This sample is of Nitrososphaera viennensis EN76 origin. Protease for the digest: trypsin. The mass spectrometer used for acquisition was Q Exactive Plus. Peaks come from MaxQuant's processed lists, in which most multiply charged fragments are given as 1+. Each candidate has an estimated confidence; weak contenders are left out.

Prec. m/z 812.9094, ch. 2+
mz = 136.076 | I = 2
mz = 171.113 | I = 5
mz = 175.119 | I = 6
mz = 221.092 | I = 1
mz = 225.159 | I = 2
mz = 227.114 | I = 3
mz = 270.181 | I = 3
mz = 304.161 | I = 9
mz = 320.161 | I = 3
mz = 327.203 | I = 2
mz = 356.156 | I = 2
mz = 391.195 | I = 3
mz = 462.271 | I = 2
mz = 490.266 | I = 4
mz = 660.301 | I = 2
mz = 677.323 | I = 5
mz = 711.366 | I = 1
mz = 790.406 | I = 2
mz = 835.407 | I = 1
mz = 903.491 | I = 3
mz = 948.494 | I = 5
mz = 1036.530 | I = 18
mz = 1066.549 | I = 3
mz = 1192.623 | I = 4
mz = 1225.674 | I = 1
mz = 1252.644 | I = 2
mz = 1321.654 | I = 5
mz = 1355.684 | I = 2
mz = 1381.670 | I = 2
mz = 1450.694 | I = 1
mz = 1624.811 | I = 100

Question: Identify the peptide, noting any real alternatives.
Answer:
  SREWYLLPFEER (confidence 99%)

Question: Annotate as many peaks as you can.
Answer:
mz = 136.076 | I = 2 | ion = imm Y
mz = 171.113 | I = 5 | ion = ?
mz = 175.119 | I = 6 | ion = y1
mz = 221.092 | I = 1 | ion = ?
mz = 225.159 | I = 2 | ion = ?
mz = 227.114 | I = 3 | ion = b2-NH3
mz = 270.181 | I = 3 | ion = ?
mz = 304.161 | I = 9 | ion = y2
mz = 320.161 | I = 3 | ion = ?
mz = 327.203 | I = 2 | ion = ?
mz = 356.156 | I = 2 | ion = b3-NH3
mz = 391.195 | I = 3 | ion = ?
mz = 462.271 | I = 2 | ion = ?
mz = 490.266 | I = 4 | ion = ?
mz = 660.301 | I = 2 | ion = y5-NH3
mz = 677.323 | I = 5 | ion = y5
mz = 711.366 | I = 1 | ion = ?
mz = 790.406 | I = 2 | ion = y6
mz = 835.407 | I = 1 | ion = b6
mz = 903.491 | I = 3 | ion = y7
mz = 948.494 | I = 5 | ion = b7
mz = 1036.530 | I = 18 | ion = ?
mz = 1066.549 | I = 3 | ion = y8
mz = 1192.623 | I = 4 | ion = b9
mz = 1225.674 | I = 1 | ion = ?
mz = 1252.644 | I = 2 | ion = y9
mz = 1321.654 | I = 5 | ion = b10
mz = 1355.684 | I = 2 | ion = ?
mz = 1381.670 | I = 2 | ion = y10
mz = 1450.694 | I = 1 | ion = b11
mz = 1624.811 | I = 100 | ion = precursor

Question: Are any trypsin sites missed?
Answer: Count: 1. Location: after R2.

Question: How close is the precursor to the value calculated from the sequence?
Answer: The deviation from the calculated m/z of 812.9095 is -0.2 ppm.

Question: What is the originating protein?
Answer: Putative chlorite dismutase (NVIE_029620, A0A060HQ41), residues 151 to 162.